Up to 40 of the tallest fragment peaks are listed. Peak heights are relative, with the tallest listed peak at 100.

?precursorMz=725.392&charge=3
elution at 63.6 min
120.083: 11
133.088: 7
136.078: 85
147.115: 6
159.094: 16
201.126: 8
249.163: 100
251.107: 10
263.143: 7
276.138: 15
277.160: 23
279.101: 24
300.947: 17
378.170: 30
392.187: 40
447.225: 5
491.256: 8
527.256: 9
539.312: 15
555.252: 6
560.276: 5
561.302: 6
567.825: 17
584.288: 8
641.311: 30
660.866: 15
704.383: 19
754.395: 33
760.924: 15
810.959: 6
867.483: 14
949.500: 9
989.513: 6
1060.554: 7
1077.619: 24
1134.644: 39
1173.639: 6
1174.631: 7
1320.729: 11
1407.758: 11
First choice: YIDYVLSWGPLILGHANDK
Confidence: 99%
Competing matches: none in contention
Elemental formula: C103H152N24O28
Theoretical neutral mass: 2173.1208 Da
Share of listed intensity explained: 87%
Protein match: Glutamate-1-semialdehyde 2,1-aminomutase (hemL, A0A1D2KDS5)
Species: Brochothrix thermosphacta
Measured neutral mass: 2173.154 Da
Peaks accounted for: y1 147.115, y4 447.225, y5 584.288, y6 641.311, y7 754.395, y8 867.483, y10 1077.619, y10 2+ 539.312, y11 1134.644, y11 2+ 567.825, y12 1320.729, y12 2+ 660.866, y13 1407.758, y13 2+ 704.383, y14 2+ 760.924, y17 2+ 949.500, b2 277.160, b3 392.187, b4 555.252, a2 249.163, a4 527.256, LS internal 201.126, DY-CO internal 251.107, YV internal 263.143, DY internal 279.101, DYV internal 378.170, IDYV internal 491.256, imm Y 136.078, imm W 159.094

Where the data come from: The sample: material: bacterial cells; medium: meat simulation medium; time: exponential growth phase. Digested with trypsin. Fragment spectra were generated by HCD and measured on Q Exactive HF-X.